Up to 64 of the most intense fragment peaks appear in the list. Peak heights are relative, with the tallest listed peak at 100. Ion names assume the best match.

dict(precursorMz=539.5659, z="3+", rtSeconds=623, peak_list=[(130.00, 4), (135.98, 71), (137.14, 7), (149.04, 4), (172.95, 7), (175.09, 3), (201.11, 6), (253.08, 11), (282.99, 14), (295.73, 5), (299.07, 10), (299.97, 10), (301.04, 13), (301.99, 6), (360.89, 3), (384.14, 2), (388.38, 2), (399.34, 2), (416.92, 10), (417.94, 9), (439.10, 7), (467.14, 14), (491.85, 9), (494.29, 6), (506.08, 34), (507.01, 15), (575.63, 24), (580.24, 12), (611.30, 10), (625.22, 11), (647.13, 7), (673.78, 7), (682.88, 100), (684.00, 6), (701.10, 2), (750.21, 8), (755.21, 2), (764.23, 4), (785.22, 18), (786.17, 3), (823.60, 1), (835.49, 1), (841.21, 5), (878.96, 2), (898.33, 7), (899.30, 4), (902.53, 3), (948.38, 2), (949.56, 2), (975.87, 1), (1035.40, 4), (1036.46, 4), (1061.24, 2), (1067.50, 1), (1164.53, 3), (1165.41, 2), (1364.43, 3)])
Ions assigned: 253.08 (y2 +YA) | 201.11 (b2 +AE) | 580.24 (b5 +EHI) | 841.21 (b8 +SSS) | 1035.40 (b10 +HG) | 625.22 (b12²⁺ +DV) | 1364.43 (b13 +D) | 682.88 (b13²⁺) | 673.78 (b13-H2O²⁺) | 172.95 (a2) | 467.14 (y4 or b4) | 575.63 (y11²⁺ or b11²⁺) | 135.98 (imm(Y))
Best candidate: AEEHISSSHGDVDYA - very high
Monoisotopic mass: 1615.6750 Da
Mass error: +0.5 ppm
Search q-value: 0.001
Measured neutral mass: 1615.676 Da
Cleavage: one end was not made by the enzyme
Residues whose order the peaks leave open: A1-E2, E3-I5, H9-G10, D11-V12, Y14-A15

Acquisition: The protease here was trypsin. Fragmentation was carried out by HCD, with Orbitrap Fusion as the instrument. Fragment tolerance: 0.5 m/z.